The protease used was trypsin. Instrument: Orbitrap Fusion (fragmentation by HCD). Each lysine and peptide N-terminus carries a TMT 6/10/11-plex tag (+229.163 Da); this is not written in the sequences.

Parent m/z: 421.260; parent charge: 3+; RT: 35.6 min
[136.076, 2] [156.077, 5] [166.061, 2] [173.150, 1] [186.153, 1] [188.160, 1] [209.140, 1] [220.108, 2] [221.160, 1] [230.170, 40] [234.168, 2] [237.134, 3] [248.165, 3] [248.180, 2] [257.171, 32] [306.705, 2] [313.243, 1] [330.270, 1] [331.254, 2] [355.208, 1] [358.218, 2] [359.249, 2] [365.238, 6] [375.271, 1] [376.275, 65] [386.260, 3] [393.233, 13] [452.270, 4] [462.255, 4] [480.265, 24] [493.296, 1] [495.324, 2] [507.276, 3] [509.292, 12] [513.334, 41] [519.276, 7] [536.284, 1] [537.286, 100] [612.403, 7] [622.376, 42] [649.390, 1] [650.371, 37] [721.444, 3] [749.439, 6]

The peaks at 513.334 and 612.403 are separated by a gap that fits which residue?
A difference of 99.069 is observed; it matches valine (V), residue mass 99.068.

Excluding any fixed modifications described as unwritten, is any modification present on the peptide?
No, none to report.

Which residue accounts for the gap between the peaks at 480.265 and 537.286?
The distance between the peaks is 57.021, which fits the residue mass of glycine (G), 57.021.

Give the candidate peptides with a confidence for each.
YSGIVHK
P(correct): 99%

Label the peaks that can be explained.
376.275 [y1] | 513.334 [y2] | 257.171 [y2^2+] | 612.403 [y3] | 306.705 [y3^2+] | 393.233 [b1] | 480.265 [b2] | 537.286 [b3] | 650.371 [b4] | 749.439 [b5] | 359.249 [y1-17] | 495.324 [y2-18] | 462.255 [b2-18] | 519.276 [b3-18] | 365.238 [a1] | 452.270 [a2] | 509.292 [a3] | 622.376 [a4] | 721.444 [a5] | 209.140 [int(VH-28)] | 237.134 [int(VH)] | 136.076 [imm. Y] | 230.170 [intact tag]

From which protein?
Large ribosomal subunit protein eL28 (RpL28, Q9VZS5), residues 44 to 50 (not unique: other genes encoding it, 1).